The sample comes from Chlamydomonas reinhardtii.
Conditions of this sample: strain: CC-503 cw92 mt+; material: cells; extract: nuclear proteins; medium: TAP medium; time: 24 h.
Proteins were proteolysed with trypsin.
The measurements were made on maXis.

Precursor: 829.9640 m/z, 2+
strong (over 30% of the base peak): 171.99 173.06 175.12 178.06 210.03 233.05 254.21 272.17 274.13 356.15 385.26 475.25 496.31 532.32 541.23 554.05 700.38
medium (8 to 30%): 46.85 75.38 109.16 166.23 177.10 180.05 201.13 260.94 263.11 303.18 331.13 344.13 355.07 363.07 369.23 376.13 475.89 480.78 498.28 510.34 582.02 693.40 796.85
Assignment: SSVLEALVGRDFLPR
Probability: 0.90
Modifications: none
Molecular formula: C74H123N21O22
Monoisotopic mass: 1657.9152 Da
Mass error: -1.0 ppm
Matched intensity: 28%
Bonds covered: 6 of 14
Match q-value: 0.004
Precursor neutral mass: 1657.913 Da
Order not shown by the fragments: S1-V3, L4-L7, V8-D11
Peak identities: y1 175.12, y2 272.17, b3 274.13, y3 385.26, b10-NH3²⁺ 498.28, y4 532.32, y12²⁺ 693.40, b7 700.38